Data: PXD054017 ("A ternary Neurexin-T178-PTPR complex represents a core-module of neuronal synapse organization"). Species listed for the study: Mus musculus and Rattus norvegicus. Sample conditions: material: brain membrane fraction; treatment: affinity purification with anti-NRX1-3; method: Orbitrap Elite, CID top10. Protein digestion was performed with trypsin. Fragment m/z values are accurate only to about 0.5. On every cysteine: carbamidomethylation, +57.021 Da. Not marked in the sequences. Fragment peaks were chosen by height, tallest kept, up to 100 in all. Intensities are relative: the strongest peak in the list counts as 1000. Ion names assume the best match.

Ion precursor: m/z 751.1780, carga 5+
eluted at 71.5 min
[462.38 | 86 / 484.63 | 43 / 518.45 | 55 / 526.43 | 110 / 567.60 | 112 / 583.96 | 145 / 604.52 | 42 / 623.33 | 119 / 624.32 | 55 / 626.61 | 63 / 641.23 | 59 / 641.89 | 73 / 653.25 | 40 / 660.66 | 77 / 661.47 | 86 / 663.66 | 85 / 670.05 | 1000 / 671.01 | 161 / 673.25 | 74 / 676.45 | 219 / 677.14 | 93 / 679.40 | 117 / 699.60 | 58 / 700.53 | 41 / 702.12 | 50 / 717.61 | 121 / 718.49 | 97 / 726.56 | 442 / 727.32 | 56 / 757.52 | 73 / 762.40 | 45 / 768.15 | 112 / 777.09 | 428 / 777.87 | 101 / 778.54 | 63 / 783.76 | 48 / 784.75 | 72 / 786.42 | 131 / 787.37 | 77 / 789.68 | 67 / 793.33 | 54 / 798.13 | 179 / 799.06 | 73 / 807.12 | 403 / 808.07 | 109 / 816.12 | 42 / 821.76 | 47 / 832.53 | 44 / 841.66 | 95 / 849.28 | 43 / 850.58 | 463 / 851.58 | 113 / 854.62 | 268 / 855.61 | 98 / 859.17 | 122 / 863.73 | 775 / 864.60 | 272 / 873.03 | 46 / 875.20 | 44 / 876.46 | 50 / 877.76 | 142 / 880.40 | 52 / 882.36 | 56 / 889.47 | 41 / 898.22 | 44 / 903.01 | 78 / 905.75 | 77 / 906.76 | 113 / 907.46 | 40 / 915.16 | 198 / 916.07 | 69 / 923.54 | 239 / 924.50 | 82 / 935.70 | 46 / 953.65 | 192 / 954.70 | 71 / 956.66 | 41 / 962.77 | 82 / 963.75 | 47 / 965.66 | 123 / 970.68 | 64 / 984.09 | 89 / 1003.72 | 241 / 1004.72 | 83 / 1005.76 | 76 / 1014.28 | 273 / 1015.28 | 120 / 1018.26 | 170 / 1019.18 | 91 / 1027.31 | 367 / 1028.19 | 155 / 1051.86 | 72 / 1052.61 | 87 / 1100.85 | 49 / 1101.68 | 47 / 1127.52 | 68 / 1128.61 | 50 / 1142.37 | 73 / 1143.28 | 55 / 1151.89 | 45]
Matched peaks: y6 at 623.33 | y7 at 786.42 | y8 at 923.54 | y8++ at 462.38 | y9++ at 526.43 | y10++ at 583.96 | y12++ at 670.05 | y13++ at 726.56 | y14++ at 777.09 | y15++ at 850.58 | y16++ at 915.16 | y17++ at 965.66 | y18++ at 1014.28 | b14++ at 807.12 | b15++ at 863.73 | b17++ at 962.77 | b18++ at 1027.31 | b17-H2O++ at 953.65 | b18-H2O++ at 1018.26 | y6 isotope at 624.32 | y7 isotope at 787.37 | y8 isotope at 924.50
Peptide matches:
- EVELKPYIAAHFDVLPTEFTLGDDKHYGGFTNK (0.99)
Chemical formula: C174H255N41O52
Residues whose order the peaks leave open: E1-V14, G22-D23, G28-K33